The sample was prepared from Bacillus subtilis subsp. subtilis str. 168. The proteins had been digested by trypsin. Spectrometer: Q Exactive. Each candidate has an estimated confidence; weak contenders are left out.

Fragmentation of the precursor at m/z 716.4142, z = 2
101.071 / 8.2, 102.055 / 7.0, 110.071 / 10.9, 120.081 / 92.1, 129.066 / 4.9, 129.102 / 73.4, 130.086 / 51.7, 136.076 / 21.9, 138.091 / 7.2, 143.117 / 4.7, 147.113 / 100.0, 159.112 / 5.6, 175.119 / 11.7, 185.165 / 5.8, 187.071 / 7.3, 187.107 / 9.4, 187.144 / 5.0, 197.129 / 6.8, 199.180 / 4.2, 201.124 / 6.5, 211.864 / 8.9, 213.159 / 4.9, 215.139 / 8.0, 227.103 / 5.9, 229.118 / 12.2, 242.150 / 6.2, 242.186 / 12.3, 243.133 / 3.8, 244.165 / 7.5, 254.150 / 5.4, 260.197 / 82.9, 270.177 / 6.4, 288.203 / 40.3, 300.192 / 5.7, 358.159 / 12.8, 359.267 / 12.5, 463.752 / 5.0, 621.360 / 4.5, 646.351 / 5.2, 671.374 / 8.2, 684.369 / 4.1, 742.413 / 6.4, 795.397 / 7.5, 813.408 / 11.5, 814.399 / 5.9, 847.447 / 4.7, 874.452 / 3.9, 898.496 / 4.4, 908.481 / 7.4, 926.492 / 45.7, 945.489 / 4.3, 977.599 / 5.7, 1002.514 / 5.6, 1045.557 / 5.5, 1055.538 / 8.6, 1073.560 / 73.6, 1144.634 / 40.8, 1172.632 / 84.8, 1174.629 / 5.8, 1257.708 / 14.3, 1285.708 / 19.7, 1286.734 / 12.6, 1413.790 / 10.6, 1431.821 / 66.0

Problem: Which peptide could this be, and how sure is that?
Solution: EGLDRLELFVLK
Estimated probability: 0.99
Alternatives: none in contention

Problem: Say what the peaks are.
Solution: 147.113: y1, 120.081: F immonium, 1172.632: b10, 260.197: y2, 1073.560: b9, 129.102: y1-H2O, 1431.821: precursor, 130.086: y1-NH3, 926.492: b8, 1144.634: a10, 1285.708: b11, 359.267: y3, 242.186: y2-H2O, 229.118: internal LD, 813.408: b7, 215.139: internal LE-CO, 795.397: b7-H2O, 908.481: b8-H2O, 187.071: b2, 102.055: a1, 201.124: internal LD-CO, 185.165: internal VL-CO, 463.752: b8++, 213.159: internal VL, 898.496: a8, 684.369: b6, 243.133: internal LE

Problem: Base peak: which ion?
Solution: What appears at m/z 147.113 is y1, namely the last residue (K), charge 1+.

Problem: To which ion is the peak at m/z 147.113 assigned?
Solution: Peak m/z 147.113 -> y1: the last residue (K), charge 1+.